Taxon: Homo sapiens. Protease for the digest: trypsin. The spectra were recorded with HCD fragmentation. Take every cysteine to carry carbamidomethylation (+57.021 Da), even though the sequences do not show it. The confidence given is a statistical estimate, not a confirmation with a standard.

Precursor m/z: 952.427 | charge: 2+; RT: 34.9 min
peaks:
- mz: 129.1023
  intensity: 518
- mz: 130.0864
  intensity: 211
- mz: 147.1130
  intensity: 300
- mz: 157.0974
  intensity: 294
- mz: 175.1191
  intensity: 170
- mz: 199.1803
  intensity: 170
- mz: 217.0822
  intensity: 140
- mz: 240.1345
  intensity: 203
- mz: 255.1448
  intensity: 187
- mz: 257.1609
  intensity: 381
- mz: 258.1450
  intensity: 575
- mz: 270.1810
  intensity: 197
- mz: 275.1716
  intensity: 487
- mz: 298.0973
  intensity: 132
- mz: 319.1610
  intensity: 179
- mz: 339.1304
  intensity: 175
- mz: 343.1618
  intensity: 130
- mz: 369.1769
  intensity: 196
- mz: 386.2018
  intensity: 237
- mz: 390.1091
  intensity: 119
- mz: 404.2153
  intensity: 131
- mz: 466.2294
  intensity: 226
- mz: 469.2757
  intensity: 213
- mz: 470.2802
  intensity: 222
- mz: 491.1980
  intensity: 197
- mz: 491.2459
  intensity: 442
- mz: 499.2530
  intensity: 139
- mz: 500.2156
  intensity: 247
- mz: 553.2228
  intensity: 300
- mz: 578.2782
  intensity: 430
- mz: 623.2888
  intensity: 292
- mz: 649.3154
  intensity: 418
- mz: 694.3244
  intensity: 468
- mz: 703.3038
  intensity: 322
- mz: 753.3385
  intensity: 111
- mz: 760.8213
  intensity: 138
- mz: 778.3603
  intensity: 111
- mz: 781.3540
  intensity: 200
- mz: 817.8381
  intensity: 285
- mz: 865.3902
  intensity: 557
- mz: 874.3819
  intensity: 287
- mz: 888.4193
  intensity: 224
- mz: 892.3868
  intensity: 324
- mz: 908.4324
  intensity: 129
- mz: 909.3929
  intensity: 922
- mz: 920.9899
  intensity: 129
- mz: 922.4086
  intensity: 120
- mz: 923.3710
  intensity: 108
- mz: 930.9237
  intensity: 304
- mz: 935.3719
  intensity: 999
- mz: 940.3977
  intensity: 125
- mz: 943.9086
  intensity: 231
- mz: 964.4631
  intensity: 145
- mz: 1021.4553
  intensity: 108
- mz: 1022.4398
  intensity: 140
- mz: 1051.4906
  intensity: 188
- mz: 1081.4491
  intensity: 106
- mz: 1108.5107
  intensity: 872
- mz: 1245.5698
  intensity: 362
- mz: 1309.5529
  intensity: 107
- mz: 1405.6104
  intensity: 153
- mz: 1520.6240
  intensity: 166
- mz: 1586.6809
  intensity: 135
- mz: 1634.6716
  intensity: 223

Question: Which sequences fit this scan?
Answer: [Carbamyl]-LINDCHGSVSEASSEQK
Certainty: 0.99

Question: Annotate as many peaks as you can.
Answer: 1108.5107 y11; 258.1450 y2-17; 865.3902 y8; 129.1023 a1; 275.1716 y2; 491.2459 y4; 578.2782 y5; 649.3154 y6; 257.1609 y2-18; 1245.5698 y12; 703.3038 y13(2+); 147.1130 y1; 157.0974 b1; 623.2888 y12(2+); 874.3819 y16(2+); 817.8381 y15(2+); 386.2018 y3-18; 943.9086 precursor-17(2+); 1634.6716 y15; 130.0864 y1-17; 270.1810 b2; 1051.4906 y10; 1520.6240 y14; 1405.6104 y13; 964.4631 y9; 217.0822 SE internal; 1022.4398 b9-17; 499.2530 b4; 760.8213 y14(2+); 298.0973 CH internal; 404.2153 y3; 343.1618 IND internal; 940.3977 b8; 390.1091 NDC internal; 778.3603 y7; 1021.4553 b9-18; 923.3710 b8-17; 1309.5529 b12-17

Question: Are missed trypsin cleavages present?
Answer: Missed cleavages: none.

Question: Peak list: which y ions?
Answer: y1, y2, y3, y4, y5, y6, y7, y8, y9, y10, y11, y12, y13, y14, y15 and y16.